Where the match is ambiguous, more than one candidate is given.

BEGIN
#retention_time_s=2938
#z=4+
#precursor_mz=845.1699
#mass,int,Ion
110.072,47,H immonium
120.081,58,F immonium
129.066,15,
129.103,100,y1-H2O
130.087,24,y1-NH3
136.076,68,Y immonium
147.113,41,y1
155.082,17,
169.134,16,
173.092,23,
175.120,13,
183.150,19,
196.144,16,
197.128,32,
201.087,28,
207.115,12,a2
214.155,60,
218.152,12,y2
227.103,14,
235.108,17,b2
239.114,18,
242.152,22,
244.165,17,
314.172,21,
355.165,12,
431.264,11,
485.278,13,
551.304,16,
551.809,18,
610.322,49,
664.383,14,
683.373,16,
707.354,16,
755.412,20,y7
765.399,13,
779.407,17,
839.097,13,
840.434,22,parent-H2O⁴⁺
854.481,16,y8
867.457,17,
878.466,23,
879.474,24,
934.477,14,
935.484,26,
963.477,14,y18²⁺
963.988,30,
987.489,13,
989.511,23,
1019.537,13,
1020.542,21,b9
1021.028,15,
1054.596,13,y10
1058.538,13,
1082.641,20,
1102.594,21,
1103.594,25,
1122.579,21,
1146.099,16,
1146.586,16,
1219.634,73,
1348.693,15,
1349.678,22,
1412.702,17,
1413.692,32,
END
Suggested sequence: FSINGKPIYHFM(ox)GTSTFSQYTVVHDVSVAK picked at isotope +1
ID confidence: weak
Lower-ranked matches: FSIN(deam)GKPIYHFM(ox)GTSTFSQYTVVHDVSVAK - very weak; FSINGKPIYHFM(ox)GTSTFSQ(deam)YTVVHDVSVAK - very weak
Observed mass: 3376.650 Da (M+1 peak)

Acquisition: The peptides result from digestion with trypsin. Precursor fragmentation: HCD.